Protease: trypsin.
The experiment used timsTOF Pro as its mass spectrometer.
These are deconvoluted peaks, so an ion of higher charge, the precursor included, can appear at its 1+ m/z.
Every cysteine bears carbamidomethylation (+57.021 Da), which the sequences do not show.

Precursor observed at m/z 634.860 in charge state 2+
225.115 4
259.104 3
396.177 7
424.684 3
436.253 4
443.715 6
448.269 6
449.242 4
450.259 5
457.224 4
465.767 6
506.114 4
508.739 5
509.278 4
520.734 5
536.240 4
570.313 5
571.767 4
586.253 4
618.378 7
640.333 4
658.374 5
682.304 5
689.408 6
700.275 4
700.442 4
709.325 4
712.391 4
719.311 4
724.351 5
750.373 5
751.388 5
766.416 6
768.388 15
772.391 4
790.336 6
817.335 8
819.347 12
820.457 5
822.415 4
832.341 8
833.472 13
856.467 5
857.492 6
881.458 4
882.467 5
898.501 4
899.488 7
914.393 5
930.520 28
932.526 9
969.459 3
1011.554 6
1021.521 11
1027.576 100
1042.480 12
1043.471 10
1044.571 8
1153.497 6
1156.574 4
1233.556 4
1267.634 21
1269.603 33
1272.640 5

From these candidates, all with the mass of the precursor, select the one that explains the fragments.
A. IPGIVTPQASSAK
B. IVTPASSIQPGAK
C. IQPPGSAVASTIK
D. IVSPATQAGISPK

C, sequence IQPPGSAVASTIK.

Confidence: secure, 99%
Annotation: [(436.253, "b4"), (448.269, "y4"), (465.767, "y10^2"), (618.378, "y6"), (689.408, "y7"), (833.472, "y9"), (930.520, "y10"), (1027.576, "y11")]